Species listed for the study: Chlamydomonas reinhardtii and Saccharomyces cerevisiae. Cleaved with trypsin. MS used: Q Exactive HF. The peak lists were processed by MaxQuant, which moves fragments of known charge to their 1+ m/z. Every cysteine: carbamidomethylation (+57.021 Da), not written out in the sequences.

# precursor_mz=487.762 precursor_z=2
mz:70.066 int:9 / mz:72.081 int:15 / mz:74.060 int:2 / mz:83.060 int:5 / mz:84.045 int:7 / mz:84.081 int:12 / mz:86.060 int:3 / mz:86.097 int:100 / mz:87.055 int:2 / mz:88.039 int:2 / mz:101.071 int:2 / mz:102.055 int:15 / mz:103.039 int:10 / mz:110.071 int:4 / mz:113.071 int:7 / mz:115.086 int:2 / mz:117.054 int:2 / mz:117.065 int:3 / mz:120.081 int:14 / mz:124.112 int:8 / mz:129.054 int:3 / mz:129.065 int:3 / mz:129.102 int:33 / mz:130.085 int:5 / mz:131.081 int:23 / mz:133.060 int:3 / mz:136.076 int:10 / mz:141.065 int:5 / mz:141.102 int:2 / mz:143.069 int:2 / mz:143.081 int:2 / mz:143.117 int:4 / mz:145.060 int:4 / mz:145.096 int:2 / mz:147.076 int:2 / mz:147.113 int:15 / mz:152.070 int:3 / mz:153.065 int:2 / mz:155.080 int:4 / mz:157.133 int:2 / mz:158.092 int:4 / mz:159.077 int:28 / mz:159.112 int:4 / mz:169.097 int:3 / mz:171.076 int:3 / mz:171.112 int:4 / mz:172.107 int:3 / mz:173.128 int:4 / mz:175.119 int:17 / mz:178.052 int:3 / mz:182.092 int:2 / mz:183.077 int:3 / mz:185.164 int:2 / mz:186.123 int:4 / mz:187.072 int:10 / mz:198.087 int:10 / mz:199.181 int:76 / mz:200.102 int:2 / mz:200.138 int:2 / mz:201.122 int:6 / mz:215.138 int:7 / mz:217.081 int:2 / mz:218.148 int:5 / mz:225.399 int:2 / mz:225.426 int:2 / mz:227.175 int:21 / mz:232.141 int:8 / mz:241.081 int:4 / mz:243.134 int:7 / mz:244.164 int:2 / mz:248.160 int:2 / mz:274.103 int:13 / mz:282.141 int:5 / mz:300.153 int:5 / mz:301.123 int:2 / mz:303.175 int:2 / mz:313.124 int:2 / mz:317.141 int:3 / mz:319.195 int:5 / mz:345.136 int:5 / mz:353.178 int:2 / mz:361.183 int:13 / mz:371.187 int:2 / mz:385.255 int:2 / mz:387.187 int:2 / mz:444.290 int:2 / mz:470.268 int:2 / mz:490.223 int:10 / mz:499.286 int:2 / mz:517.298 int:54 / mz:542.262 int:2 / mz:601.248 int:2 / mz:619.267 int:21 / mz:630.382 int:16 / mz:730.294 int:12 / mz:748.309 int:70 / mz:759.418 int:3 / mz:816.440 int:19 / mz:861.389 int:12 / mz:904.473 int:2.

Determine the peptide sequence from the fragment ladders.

In neutral form, the 2+ precursor at m/z 487.762 has a mass of 973.509 Da.

Here is the y series, read from the C-terminus and starting from water plus a proton (19.018):
y1 147.113: +128.095 = K
y2 218.148: +71.035 = A
y3 319.195: +101.047 = T
y5 517.298: +198.103 = a gap that fits P + T (order open)
y6 630.382: +113.084 = L/I
y7 759.418: +129.036 = E
y8 816.440: +57.022 = G
What remains between the final y ion and the whole peptide (MH+)? 158.08 = a gap that fits A + S, or G + T (order open)

b ions read from the N-terminal end; the starting point is a proton (1.007):
b2 159.077: +158.070 = a gap that fits A + S, or G + T (order open)
b4 345.136: +186.059 = a gap that fits A + D, or E + G (order open)

Sequence with mass gaps: <158.070>GEL<198.103>TAK. Mass does not tell L from I, so L stands for either.

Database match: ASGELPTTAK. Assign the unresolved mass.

158.070: AS, 158.069 by calculation
198.103: PT, 198.100 by calculation
Whole peptide: calculated 973.508 Da, measured 973.509.

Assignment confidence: 0.99
Peak annotations:
70.066 immonium P
74.060 immonium T
84.045 immonium E-H2O
84.081 immonium K-NH3
86.097 immonium L/I
102.055 immonium E
129.102 y1-H2O
130.085 y1-NH3
131.081 a2
141.065 b2-H2O
147.113 y1
159.077 b2
198.087 b3-H2O
200.138 y2-H2O
201.122 y2-NH3
218.148 y2
274.103 int. SGE
282.141 int. GEL-H2O
300.153 int. GEL
317.141 a4
319.195 y3
345.136 b4
371.187 int. PTTA
387.187 int. SGEL
499.286 y5-H2O
517.298 y5
630.382 y6
759.418 y7
816.440 y8